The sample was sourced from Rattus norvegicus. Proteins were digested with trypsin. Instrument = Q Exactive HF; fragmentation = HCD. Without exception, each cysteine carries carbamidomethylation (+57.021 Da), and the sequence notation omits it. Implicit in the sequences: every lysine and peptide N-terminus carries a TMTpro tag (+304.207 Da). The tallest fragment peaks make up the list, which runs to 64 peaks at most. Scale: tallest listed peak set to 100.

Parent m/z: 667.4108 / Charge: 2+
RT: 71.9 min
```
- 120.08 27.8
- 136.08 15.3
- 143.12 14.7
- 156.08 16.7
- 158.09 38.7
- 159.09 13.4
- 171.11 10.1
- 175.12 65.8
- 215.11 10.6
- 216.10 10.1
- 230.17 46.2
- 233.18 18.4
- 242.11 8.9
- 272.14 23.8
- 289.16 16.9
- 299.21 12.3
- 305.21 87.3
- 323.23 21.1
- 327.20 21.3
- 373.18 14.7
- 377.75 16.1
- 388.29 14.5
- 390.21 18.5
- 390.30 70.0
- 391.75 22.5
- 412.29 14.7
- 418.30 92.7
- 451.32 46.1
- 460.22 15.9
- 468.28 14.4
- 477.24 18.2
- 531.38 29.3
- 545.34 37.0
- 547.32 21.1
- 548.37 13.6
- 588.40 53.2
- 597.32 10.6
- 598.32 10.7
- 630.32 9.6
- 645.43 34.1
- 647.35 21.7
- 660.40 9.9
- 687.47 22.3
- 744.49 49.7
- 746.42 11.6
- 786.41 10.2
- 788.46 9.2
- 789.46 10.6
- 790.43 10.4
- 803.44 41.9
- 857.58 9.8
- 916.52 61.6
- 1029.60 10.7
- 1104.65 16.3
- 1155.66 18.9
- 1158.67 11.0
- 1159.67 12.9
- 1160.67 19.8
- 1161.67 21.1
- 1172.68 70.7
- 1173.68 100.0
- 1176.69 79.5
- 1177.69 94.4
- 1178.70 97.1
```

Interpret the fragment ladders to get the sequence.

The precursor at m/z 667.4108, charge 2+, has a neutral mass of 1332.807 Da.

From the C-terminus, the y series, with water plus one proton (19.018) as its origin:
y1 175.12: +156.10 = R
y 289.16: +114.04 = a gap consistent with N, or G + G
y 390.21: +101.05 = T
y 477.24: +87.03 = S
y 647.35: +170.11 = a gap that may be A + V, or G + L/I (this step gives no order)
y 746.42: +99.07 = V
y 803.44: +57.02 = G
y 916.52: +113.08 = L/I
Last y ion to whole peptide (MH+): 417.29 = L/I with the terminal +304.21

b series from the N-terminal end, starting value H+ (1.007):
b1 418.30: +417.29 = L/I with the terminal +304.21
b2 531.38: +113.08 = L/I
b3 588.40: +57.02 = G
b4 687.47: +99.07 = V
b5 744.49: +57.02 = G
b6 857.58: +113.09 = L/I

Combined: LLGVGLST(114.04 Da)R. These steps give only the mass of each gap. I and L are not distinguished.

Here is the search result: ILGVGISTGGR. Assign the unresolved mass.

GG accounts for the 114.04 gap (calc. 114.043).
The peptide's calculated mass is 1332.805 Da.

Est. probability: 99%
Fragment annotation: 175.12 = y1, 289.16 = y3, 390.21 = y4, 477.24 = y5, 647.35 = y7, 746.42 = y8, 803.44 = y9, 916.52 = y10, 418.30 = b1, 531.38 = b2, 588.40 = b3, 687.47 = b4, 744.49 = b5, 857.58 = b6, 158.09 = y1-NH3, 215.11 = y2-NH3, 272.14 = y3-NH3, 373.18 = y4-NH3, 460.22 = y5-NH3, 630.32 = y7-NH3, 786.41 = y9-NH3, 390.30 = a1, 216.10 = int. TGG, 327.20 = int. LGVG, 305.21 = tag ion